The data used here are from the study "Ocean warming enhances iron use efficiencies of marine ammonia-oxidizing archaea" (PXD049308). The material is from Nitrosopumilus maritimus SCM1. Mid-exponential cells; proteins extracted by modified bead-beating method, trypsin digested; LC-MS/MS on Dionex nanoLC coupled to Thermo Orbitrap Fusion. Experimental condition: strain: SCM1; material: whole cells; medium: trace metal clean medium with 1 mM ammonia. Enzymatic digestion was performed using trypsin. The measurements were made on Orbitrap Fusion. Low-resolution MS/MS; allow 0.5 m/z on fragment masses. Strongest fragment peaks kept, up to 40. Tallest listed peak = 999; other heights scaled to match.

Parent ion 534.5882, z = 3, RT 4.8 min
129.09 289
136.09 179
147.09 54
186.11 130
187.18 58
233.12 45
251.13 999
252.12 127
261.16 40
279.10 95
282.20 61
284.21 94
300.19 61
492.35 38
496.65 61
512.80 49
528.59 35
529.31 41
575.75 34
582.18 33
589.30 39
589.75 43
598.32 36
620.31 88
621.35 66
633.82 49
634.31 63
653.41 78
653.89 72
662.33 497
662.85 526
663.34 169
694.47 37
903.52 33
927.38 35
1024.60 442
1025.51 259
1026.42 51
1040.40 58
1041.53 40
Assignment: DYGGGKPSGYGAAHHK - confident
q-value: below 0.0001 | Taxon: Nitrosopumilus maritimus | Residues whose order the peaks leave open: D1-Y2, G4-K6, S8-Y10, A13-H14
Annotated peaks:
129.09 y1-H2O
136.09 immonium Y
147.09 y1
251.13 a2
261.16 b2-H2O
279.10 b2
282.20 y5²⁺
284.21 y2
492.35 y4
512.80 y10²⁺
528.59 precursor-H2O³⁺
620.31 y6
634.31 y13²⁺
653.41 y14-H2O²⁺
662.33 y14²⁺
927.38 y9
1024.60 y10
1025.51 y10 isotope